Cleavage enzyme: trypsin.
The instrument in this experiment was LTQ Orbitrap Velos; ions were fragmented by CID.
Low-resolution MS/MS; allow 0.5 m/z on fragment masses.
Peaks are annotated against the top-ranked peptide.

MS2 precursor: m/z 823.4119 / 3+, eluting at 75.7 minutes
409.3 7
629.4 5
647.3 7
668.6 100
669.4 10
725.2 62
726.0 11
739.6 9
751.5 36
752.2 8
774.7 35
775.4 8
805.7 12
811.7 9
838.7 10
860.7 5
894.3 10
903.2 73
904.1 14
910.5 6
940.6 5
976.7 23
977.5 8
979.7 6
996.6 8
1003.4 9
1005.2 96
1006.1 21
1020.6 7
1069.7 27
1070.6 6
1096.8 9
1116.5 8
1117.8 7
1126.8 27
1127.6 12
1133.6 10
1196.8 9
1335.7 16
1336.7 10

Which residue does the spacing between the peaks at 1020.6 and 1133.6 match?
The interval measures 113.0 and matches leucine or isoleucine (L/I), residue mass 113.1.

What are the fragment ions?
409.3 -> y3 +HPR, 940.6 -> y8, 1335.7 -> y12, 668.6 -> y12^2, 725.2 -> y13^2 +I, 774.7 -> y14^2 +V, 838.7 -> y15^2 +Q, 903.2 -> y16^2 +E, 976.7 -> y17^2 +F, 1005.2 -> y18^2 +G, 1069.7 -> y19^2 +E, 1126.8 -> y20^2 +N, 751.5 -> y20^3, 1020.6 -> b9, 1133.6 -> b10 +I, 894.3 -> y16-18^2, 647.3 -> b6-17, 1003.4 -> b9-17, 1116.5 -> b10-17, 1336.7 -> y12 isotope

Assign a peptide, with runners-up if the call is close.
SENEGFEQVIPINAGDLFVHPR
ID confidence: firm